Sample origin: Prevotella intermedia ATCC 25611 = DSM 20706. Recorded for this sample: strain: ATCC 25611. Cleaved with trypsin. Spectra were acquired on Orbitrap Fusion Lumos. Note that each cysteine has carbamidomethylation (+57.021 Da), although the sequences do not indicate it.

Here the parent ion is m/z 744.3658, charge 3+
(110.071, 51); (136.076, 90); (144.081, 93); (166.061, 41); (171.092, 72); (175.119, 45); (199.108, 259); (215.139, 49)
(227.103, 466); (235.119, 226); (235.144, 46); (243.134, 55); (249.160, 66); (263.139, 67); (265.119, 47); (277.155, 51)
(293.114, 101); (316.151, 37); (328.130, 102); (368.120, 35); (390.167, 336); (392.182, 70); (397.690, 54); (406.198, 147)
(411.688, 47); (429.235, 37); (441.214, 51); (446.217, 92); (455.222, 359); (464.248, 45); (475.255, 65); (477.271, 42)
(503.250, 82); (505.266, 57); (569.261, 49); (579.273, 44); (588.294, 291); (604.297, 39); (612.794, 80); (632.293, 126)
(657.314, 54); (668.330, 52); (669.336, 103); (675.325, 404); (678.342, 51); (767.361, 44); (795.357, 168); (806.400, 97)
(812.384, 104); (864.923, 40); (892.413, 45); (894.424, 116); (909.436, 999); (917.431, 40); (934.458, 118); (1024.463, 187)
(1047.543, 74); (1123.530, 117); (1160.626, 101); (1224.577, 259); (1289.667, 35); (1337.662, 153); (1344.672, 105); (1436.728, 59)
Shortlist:
1) PEYLEYVITVDPHSPNMAR	99%
Elemental formula: C100H151N25O31S; Intensity explained: 84%; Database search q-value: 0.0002
Annotated peaks:
- 175.119: y1
- 588.294: y5
- 675.325: y6
- 812.384: y7
- 909.436: y8
- 455.222: y8^2
- 1024.463: y9
- 1123.530: y10
- 1224.577: y11
- 612.794: y11^2
- 1337.662: y12
- 669.336: y12^2
- 1436.728: y13
- 864.923: y15^2
- 227.103: b2
- 390.167: b3
- 503.250: b4
- 632.293: b5
- 795.357: b6
- 894.424: b7
- 657.314: y6-18
- 397.690: y7-18^2
- 892.413: y8-17
- 446.217: y8-18^2
- 199.108: a2
- 475.255: a4
- 604.297: a5
- 767.361: a6
- 215.139: internal-IT
- 235.119: internal-PH
- 235.144: internal-YV-28
- 243.134: internal-LE
- 249.160: internal-YL-28
- 263.139: internal-YV
- 265.119: internal-EY-28
- 277.155: internal-YL
- 293.114: internal-EY
- 316.151: internal-TVD
- 392.182: internal-EYV
- 406.198: internal-EYL
- 429.235: internal-ITVD
- 477.271: internal-YVIT
- 505.266: internal-LEYV
- 569.261: internal-YLEY
- 110.071: immonium H
- 136.076: immonium Y